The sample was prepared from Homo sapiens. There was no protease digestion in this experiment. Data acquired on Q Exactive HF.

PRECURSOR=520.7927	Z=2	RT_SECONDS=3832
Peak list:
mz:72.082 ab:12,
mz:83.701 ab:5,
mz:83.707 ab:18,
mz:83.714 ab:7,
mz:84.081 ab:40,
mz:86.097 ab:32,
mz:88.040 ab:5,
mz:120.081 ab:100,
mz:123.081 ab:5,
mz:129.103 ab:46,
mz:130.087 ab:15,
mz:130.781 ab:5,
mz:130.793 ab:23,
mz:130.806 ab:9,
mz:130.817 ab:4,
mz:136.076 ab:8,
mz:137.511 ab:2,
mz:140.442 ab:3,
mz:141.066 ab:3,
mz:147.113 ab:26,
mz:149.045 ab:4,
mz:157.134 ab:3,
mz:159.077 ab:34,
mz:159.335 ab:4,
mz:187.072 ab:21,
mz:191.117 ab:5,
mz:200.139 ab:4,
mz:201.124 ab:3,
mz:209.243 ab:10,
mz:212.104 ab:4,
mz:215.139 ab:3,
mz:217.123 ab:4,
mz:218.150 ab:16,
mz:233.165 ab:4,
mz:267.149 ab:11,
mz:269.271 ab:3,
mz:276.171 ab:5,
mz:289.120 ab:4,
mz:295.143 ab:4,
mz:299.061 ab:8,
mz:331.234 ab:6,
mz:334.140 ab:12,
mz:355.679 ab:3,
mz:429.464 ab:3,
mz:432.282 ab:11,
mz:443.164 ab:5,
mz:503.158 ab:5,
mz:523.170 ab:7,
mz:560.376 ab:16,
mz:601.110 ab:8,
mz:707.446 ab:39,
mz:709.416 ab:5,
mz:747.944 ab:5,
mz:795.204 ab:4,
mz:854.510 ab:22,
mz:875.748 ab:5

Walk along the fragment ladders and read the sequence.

With m/z 520.7927 and charge 2+, the precursor has a neutral mass of 1039.571 Da.

y ladder (C-terminus first), start = water + proton (19.018):
y1 147.113: +128.095 = K
y2 218.150: +71.037 = A
y3 331.234: +113.084 = L/I
y4 432.282: +101.048 = T
y5 560.376: +128.094 = K
y6 707.446: +147.070 = F
y7 854.510: +147.064 = F
Subtract the last y ion from the whole peptide (MH+): 186.07 = perhaps W, or A + D, or E + G (order unknown)

b ladder, read from the N-terminal end, beginning with a proton (1.007):
b(n) 187.072: +186.065 = perhaps W, or A + D, or E + G (order unknown)
b(n) 334.140: +147.068 = F

Reading, N- to C-terminus: <186.065>FFKTLAK (unresolved stretches are given as masses). L = Leu or Ile.

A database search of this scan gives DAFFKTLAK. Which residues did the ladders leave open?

186.065 = DA (calculated 186.064)
Total: 1039.570 Da calculated, 1039.571 Da from the precursor.

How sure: 99%
Fragment ions: y1 147.11; y2 218.15; y3 331.23; y4 432.28; y5 560.38; y6 707.45; y7 854.51; b2 187.07; b3 334.14; b6++ 355.68; y1-H2O 129.10; y1-NH3 130.09; y2-H2O 200.14; y2-NH3 201.12; a1 88.04; a2 159.08; int(TL) 215.14; int(FF-CO) 267.15; int(FK) 276.17; int(FF) 295.14; Imm-K-NH3 84.08; Imm-L/I 86.10; Imm-F 120.08